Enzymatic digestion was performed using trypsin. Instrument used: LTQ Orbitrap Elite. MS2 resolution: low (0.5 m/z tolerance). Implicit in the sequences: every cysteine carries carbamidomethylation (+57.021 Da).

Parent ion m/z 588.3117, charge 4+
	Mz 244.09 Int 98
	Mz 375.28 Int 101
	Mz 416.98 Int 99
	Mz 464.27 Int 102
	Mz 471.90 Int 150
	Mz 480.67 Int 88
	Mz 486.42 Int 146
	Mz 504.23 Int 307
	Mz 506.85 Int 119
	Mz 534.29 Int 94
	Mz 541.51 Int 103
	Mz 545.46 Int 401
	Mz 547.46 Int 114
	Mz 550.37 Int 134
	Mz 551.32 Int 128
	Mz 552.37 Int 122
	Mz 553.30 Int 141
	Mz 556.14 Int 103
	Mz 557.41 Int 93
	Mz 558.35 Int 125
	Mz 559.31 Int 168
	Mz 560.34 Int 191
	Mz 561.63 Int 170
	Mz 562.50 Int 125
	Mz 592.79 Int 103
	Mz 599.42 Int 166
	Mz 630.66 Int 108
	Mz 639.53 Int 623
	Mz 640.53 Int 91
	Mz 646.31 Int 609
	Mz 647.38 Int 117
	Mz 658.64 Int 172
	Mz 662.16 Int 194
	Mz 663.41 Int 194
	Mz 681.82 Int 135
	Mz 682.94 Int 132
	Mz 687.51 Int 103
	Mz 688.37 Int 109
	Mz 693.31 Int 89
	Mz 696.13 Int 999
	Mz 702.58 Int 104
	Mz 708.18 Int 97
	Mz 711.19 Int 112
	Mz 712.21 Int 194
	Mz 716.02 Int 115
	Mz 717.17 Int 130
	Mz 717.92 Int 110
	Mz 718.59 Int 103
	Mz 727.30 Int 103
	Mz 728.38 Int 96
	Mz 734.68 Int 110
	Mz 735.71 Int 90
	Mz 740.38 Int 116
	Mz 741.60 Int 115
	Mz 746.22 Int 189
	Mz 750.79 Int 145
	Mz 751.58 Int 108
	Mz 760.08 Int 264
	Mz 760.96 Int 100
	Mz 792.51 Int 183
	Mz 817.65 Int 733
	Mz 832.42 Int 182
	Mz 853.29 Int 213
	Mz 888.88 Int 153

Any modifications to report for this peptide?
None.

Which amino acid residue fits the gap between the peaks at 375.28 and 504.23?
A residue mass of 129.04, that of glutamate (E), matches the observed gap of 128.95.

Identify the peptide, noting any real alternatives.
1) HLSVILEKDELIQDAAAENNK [0.99]

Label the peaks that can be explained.
244.09 = y2-NH3 | 375.28 = y3 | 504.23 = y4 | 545.46 = b14+++ | 550.37 = b5 | 639.53 = b11++ | 646.31 = y6 | 647.38 = y6 iso1 | 663.41 = b6 | 696.13 = b12++ | 716.02 = y13++ | 760.08 = b13++ | 792.51 = b7 | 817.65 = b14++ | 832.42 = y8

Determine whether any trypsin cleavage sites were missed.
The peptide has 1, after K8.